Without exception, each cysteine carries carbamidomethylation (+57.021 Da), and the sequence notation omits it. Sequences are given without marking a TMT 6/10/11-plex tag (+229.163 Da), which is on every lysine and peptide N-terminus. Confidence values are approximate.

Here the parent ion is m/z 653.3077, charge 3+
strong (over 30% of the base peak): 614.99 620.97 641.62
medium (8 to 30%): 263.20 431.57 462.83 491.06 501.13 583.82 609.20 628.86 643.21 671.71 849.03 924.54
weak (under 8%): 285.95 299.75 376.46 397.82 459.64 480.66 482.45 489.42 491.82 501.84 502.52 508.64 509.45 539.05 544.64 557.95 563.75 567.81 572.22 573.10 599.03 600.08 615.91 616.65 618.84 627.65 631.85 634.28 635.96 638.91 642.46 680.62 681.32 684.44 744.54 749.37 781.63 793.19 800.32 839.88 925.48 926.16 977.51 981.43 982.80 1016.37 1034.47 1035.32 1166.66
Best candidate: MAS[Phospho]PPPSGPPSAAHTPF (leaning); or MASPPPS[Phospho]GPPSAAHTPF (doubtful)
Measured neutral mass: 1956.901 Da
What each peak is, taking the likeliest candidate: 263.20 = y2, 572.22 = y5, 643.21 = y6, 924.54 = y9, 462.83 = y9++, 981.43 = y10, 491.06 = y10++, 631.85 = y13++, 977.51 = b7, 1034.47 = b8, 614.99 = b10++, 671.71 = y14-H2O++, 609.20 = b11-H3PO4++, 501.13 = y4 or b3-H3PO4, 620.97 = prec-H3PO4+++, 925.48 = y9 iso1, 1035.32 = b8 iso1

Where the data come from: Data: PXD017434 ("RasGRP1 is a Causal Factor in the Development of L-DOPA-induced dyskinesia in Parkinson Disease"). The analysed material came from Mus musculus. Protein digestion was performed with trypsin. Mass spectrometer: Orbitrap Fusion. Fragmentation method: CID. Fragment masses are of low resolution, good to about 0.5 m/z.